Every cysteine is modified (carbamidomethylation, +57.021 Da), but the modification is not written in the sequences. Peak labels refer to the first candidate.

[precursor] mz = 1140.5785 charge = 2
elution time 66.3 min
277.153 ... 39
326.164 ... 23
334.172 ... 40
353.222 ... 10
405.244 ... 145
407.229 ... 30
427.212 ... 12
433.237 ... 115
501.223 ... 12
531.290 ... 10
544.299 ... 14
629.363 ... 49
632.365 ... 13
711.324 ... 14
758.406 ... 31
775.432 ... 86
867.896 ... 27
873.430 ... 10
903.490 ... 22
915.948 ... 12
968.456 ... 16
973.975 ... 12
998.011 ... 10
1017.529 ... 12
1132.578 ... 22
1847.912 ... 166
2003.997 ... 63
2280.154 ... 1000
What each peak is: 407.229 (y3 +PYK); 775.432 (y7); 903.490 (y8 +Q); 1017.529 (y9 +N); 1847.912 (y16); 2003.997 (y18 +GV); 277.153 (b2 +YI); 334.172 (b3 +G); 433.237 (b4 +V); 629.363 (b6 +PV); 758.406 (b7 +E); 873.430 (b8 +D); 915.948 (y16-NH3++); 2280.154 (precursor)
What it could be:
1) YIGVPVEDINYNQPASLPYK, 99%
Monoisotopic mass: 2279.1474 Da
Mass error: -2.2 ppm
Bonds covered: 10 of 19
Measured neutral mass: 2279.142 Da

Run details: Proteolysis: trypsin.